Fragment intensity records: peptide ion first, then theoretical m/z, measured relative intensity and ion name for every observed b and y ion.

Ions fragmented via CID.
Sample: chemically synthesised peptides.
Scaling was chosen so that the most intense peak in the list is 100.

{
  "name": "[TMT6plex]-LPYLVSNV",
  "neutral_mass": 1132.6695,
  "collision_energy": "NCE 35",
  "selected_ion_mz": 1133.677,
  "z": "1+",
  "mz_values": [343.254, 418.230, 440.307, 531.314, 603.370, 716.454, 791.430, 815.523, 902.555, 1016.598],
  "intensity_values": [12, 2, 2, 2, 21, 67, 47, 100, 31, 37],
  "label": ["b1", "y4", "b2", "y5", "b3", "b4", "y7", "b5", "b6", "b7"]
}

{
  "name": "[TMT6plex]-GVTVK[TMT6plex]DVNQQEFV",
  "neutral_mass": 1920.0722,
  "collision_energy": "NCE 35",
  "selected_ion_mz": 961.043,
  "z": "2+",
  "mz_values": [287.192, 386.260, 487.308, 529.834, 579.368, 586.376, 636.390, 700.419, 764.357, 828.970, 863.426, 902.504, 943.634, 1058.661, 1157.729, 1271.772, 1335.711, 1399.831, 1434.779, 1535.827],
  "intensity_values": [1, 3, 4, 16, 1, 4, 8, 17, 32, 55, 3, 100, 23, 16, 7, 5, 4, 3, 1, 3],
  "label": ["b1", "b2", "b3", "b6²⁺", "b7²⁺", "b4", "b8²⁺", "b9²⁺", "y6", "b11²⁺", "y7", "b12²⁺", "b5", "b6", "b7", "b8", "y9", "b9", "y10", "y11"]
}

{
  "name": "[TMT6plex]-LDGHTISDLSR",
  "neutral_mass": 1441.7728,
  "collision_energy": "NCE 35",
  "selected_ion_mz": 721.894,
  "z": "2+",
  "mz_values": [262.151, 343.254, 375.235, 377.208, 433.750, 458.281, 464.746, 477.266, 490.262, 493.257, 515.303, 534.780, 550.770, 577.294, 591.322, 634.838, 652.362, 690.378, 753.409, 791.426, 866.493, 928.485, 953.525, 985.506, 1068.552, 1100.533, 1181.636, 1268.668],
  "intensity_values": [2, 12, 55, 8, 3, 76, 1, 2, 6, 2, 9, 37, 4, 11, 11, 12, 13, 37, 7, 11, 6, 10, 3, 100, 64, 22, 4, 9],
  "label": ["y2", "b1", "y3", "b5²⁺", "b6²⁺", "b2", "y8²⁺", "b7²⁺", "y4", "y9²⁺", "b3", "b8²⁺", "y10²⁺", "y5", "b9²⁺", "b10²⁺", "b4", "y6", "b5", "y7", "b6", "y8", "b7", "y9", "b8", "y10", "b9", "b10"]
}

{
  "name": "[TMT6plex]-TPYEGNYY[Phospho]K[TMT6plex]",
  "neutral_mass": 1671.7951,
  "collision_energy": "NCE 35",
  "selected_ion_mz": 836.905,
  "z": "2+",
  "mz_values": [331.218, 376.276, 591.334, 619.305, 623.273, 671.800, 720.377, 777.398, 782.369, 891.441, 896.412, 953.433, 1054.504, 1082.476, 1245.539, 1297.534, 1342.592],
  "intensity_values": [43, 11, 15, 13, 4, 34, 50, 7, 18, 11, 11, 68, 7, 6, 16, 6, 100],
  "label": ["b1", "y1", "b3", "y2", "y7²⁺", "y8²⁺", "b4", "b5", "y3", "b6", "y4", "y5", "b7", "y6", "y7", "b8", "y8"]
}

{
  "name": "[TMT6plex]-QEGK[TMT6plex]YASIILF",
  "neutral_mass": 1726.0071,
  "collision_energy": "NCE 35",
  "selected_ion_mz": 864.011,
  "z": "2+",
  "mz_values": [358.229, 487.271, 532.811, 568.329, 611.845, 668.387, 724.929, 781.471, 1135.651, 1222.683, 1240.750, 1335.767],
  "intensity_values": [1, 3, 2, 4, 20, 52, 100, 80, 1, 1, 2, 1],
  "label": ["b1", "b2", "b5²⁺", "b6²⁺", "b7²⁺", "b8²⁺", "b9²⁺", "b10²⁺", "b6", "b7", "y9", "b8"]
}

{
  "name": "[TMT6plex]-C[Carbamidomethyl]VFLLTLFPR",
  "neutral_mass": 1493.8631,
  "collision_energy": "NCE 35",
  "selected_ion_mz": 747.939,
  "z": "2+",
  "mz_values": [272.172, 317.190, 373.732, 390.201, 419.240, 430.274, 489.269, 503.808, 532.324, 553.342, 633.372, 636.338, 749.422, 859.540, 862.506, 963.553, 1006.608, 1076.638, 1105.677, 1223.706, 1320.759],
  "intensity_values": [16, 5, 3, 80, 14, 3, 48, 2, 17, 1, 47, 100, 8, 35, 53, 44, 88, 21, 69, 33, 10],
  "label": ["y2", "y5²⁺", "y6²⁺", "b1", "y3", "y7²⁺", "b2", "y8²⁺", "y4", "y9²⁺", "y5", "b3", "b4", "y7", "b5", "b6", "y8", "b7", "y9", "b8", "b9"]
}

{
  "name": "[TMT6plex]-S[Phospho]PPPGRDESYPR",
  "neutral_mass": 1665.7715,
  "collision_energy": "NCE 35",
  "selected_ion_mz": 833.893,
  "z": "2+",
  "mz_values": [272.172, 383.672, 397.169, 435.235, 461.723, 490.233, 522.267, 538.760, 573.263, 587.286, 591.274, 635.812, 651.310, 688.327, 698.311, 745.348, 746.837, 766.337, 979.459, 1016.476, 1076.512, 1145.519, 1173.565, 1270.617, 1395.614],
  "intensity_values": [4, 1, 30, 5, 1, 3, 25, 3, 5, 4, 6, 100, 41, 5, 4, 8, 8, 13, 2, 25, 3, 8, 3, 80, 5],
  "label": ["y2", "y6²⁺", "b1", "y3", "y7²⁺", "y8²⁺", "y4", "y9²⁺", "b8²⁺", "y10²⁺", "b3", "y11²⁺", "y5", "b4", "b10²⁺", "b5", "b11²⁺", "y6", "y8", "b7", "y9", "b8", "y10", "y11", "b10"]
}

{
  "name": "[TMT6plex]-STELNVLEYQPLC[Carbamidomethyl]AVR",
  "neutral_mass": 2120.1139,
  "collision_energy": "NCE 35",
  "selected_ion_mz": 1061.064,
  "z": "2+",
  "mz_values": [317.202, 345.224, 418.250, 503.761, 505.255, 547.292, 618.339, 624.824, 660.377, 715.392, 774.419, 843.451, 873.488, 986.572, 1006.514, 1115.615, 1135.556, 1248.641, 1278.678, 1347.709, 1406.736, 1461.752, 1503.789, 1574.836, 1616.873, 1703.879, 1776.904, 1804.926, 1847.941, 1947.010],
  "intensity_values": [3, 2, 8, 5, 5, 52, 2, 3, 28, 59, 87, 24, 77, 46, 70, 76, 65, 100, 32, 36, 53, 49, 1, 35, 4, 11, 2, 12, 2, 9],
  "label": ["b1", "y3", "b2", "y8²⁺", "y4", "b3", "y5", "y10²⁺", "b4", "y6", "b5", "y7", "b6", "b7", "y8", "b8", "y9", "y10", "b9", "y11", "b10", "y12", "b11", "y13", "b12", "y14", "b13", "y15", "b14", "b15"]
}

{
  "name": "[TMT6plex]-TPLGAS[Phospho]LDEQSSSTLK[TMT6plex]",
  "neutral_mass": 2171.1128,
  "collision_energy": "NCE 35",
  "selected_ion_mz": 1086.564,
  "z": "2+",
  "mz_values": [331.218, 376.276, 428.271, 489.360, 541.355, 554.806, 590.407, 598.376, 612.319, 669.413, 677.440, 752.361, 764.472, 787.879, 816.390, 836.412, 851.504, 872.932, 921.458, 949.496, 979.562, 1064.523, 1108.605, 1193.565, 1223.632, 1321.624, 1336.716, 1408.656, 1503.714, 1574.751, 1582.720, 1631.773, 1744.857, 1796.852, 1841.910],
  "intensity_values": [15, 34, 3, 10, 20, 2, 11, 11, 1, 20, 13, 6, 17, 2, 3, 3, 51, 100, 33, 5, 27, 55, 75, 9, 39, 8, 34, 2, 12, 2, 1, 11, 31, 11, 20],
  "label": ["b1", "y1", "b2", "y2", "b3", "y8²⁺", "y3", "b4", "y9²⁺", "b5", "y4", "y11²⁺", "y5", "y12²⁺", "y13²⁺", "b6", "y6", "y14²⁺", "y15²⁺", "b7", "y7", "b8", "y8", "b9", "y9", "b10", "y10", "b11", "y11", "y12", "b13", "y13", "y14", "b15", "y15"]
}

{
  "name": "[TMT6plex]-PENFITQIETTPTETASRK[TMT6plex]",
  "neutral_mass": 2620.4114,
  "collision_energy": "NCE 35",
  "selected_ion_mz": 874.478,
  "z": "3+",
  "mz_values": [376.276, 396.250, 456.266, 460.772, 511.296, 532.377, 559.822, 570.308, 610.346, 619.409, 660.870, 690.446, 717.377, 725.391, 781.933, 791.494, 830.461, 845.962, 896.486, 920.536, 931.509, 953.028, 1021.584, 1026.562, 1059.567, 1083.584, 1118.637, 1123.579, 1148.105, 1172.651, 1219.684, 1301.694, 1320.732, 1402.742, 1449.775, 1562.859],
  "intensity_values": [48, 9, 22, 9, 4, 4, 39, 26, 13, 9, 39, 13, 70, 26, 26, 26, 87, 48, 30, 9, 26, 22, 13, 17, 48, 39, 100, 39, 9, 22, 17, 22, 22, 9, 13, 4],
  "label": ["y1", "y5²⁺", "b2", "y6²⁺", "y7²⁺", "y2", "y8²⁺", "b3", "y9²⁺", "y3", "y10²⁺", "y4", "b4", "y11²⁺", "y12²⁺", "y5", "b5", "y13²⁺", "y14²⁺", "y6", "b6", "y15²⁺", "y7", "y16²⁺", "b7", "y17²⁺", "y8", "b18²⁺", "y18²⁺", "b8", "y9", "b9", "y10", "b10", "y11", "y12"]
}

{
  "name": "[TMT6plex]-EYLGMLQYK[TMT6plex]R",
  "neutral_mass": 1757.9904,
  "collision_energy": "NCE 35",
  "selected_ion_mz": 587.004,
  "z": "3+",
  "mz_values": [175.119, 266.692, 348.224, 359.213, 522.276, 532.377, 534.315, 562.826, 619.368, 635.360, 692.382, 695.440, 700.900, 792.947, 823.499, 936.506, 1064.565, 1067.623, 1124.645, 1227.628, 1237.729],
  "intensity_values": [7, 1, 2, 21, 24, 6, 9, 14, 23, 40, 71, 11, 100, 79, 76, 23, 12, 1, 5, 3, 2],
  "label": ["y1", "y2²⁺", "y3²⁺", "b1", "b2", "y2", "y6²⁺", "y7²⁺", "y8²⁺", "b3", "b4", "y3", "y9²⁺", "b9²⁺", "y4", "b6", "b7", "y6", "y7", "b8", "y8"]
}

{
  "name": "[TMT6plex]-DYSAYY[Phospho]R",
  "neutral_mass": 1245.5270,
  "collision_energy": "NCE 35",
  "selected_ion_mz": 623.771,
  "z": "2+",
  "mz_values": [175.119, 345.197, 418.149, 508.260, 581.212, 595.292, 652.249, 666.330, 739.281, 829.393, 902.344, 1072.423],
  "intensity_values": [1, 82, 12, 39, 18, 32, 29, 46, 41, 89, 100, 40],
  "label": ["y1", "b1", "y2", "b2", "y3", "b3", "y4", "b4", "y5", "b5", "y6", "b6"]
}

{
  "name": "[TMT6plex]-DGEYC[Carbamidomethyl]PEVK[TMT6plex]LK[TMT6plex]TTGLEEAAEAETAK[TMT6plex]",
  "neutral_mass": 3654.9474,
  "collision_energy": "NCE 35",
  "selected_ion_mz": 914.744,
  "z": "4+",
  "mz_values": [345.197, 376.276, 447.313, 531.261, 548.361, 669.705, 677.403, 694.325, 703.394, 737.076, 748.440, 756.083, 768.892, 793.778, 825.434, 826.486, 836.792, 854.355, 859.509, 877.483, 879.806, 903.486, 927.165, 934.874, 948.520, 970.179, 988.217, 993.858, 1004.054, 1019.557, 1036.872, 1042.572, 1054.587, 1060.596, 1070.555, 1080.451, 1085.586, 1094.234, 1105.111, 1148.600, 1179.519, 1190.163, 1254.685, 1277.642, 1319.206, 1354.725, 1390.243, 1390.726, 1401.807, 1454.765, 1490.283],
  "intensity_values": [2, 8, 9, 3, 17, 4, 18, 2, 2, 3, 20, 6, 4, 10, 3, 2, 26, 3, 8, 11, 50, 4, 49, 2, 9, 100, 3, 71, 4, 6, 75, 6, 1, 3, 28, 5, 1, 6, 6, 4, 1, 2, 3, 3, 3, 3, 2, 4, 1, 3, 1],
  "label": ["b1", "y1", "y2", "b3", "y3", "y15³⁺", "y4", "b4", "b12³⁺", "b13³⁺", "y5", "b14³⁺", "b9²⁺", "b15³⁺", "b10²⁺", "y17³⁺", "b16³⁺", "b5", "y18³⁺", "y6", "b17³⁺", "b18³⁺", "b19³⁺", "y20³⁺", "y7", "b20³⁺", "y21³⁺", "b21³⁺", "y15²⁺", "y8", "b22³⁺", "y22³⁺", "b12²⁺", "y16²⁺", "b23³⁺", "b7", "y23³⁺", "b24³⁺", "b13²⁺", "y9", "b8", "b15²⁺", "b16²⁺", "y10", "b17²⁺", "b18²⁺", "b19²⁺", "y11", "y20²⁺", "b20²⁺", "b21²⁺"]
}

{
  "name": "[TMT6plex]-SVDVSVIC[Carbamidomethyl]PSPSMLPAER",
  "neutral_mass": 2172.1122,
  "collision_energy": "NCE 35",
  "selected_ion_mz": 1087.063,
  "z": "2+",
  "mz_values": [317.202, 416.271, 472.251, 531.298, 585.336, 630.366, 716.376, 717.398, 803.408, 816.466, 900.461, 928.966, 929.551, 987.493, 1089.581, 1186.634, 1244.576, 1273.666, 1357.660, 1456.729, 1457.751, 1543.761, 1588.791, 1642.829, 1701.875, 1757.856, 1856.924, 1999.008],
  "intensity_values": [6, 11, 17, 100, 9, 32, 6, 45, 2, 58, 26, 4, 73, 10, 6, 2, 81, 10, 63, 16, 14, 40, 6, 52, 13, 14, 4, 8],
  "label": ["b1", "b2", "y4", "b3", "y5", "b4", "y6", "b5", "y7", "b6", "y8", "y17²⁺", "b7", "y9", "b8", "b9", "y11", "b10", "y12", "y13", "b12", "y14", "b13", "y15", "b14", "y16", "y17", "b17"]
}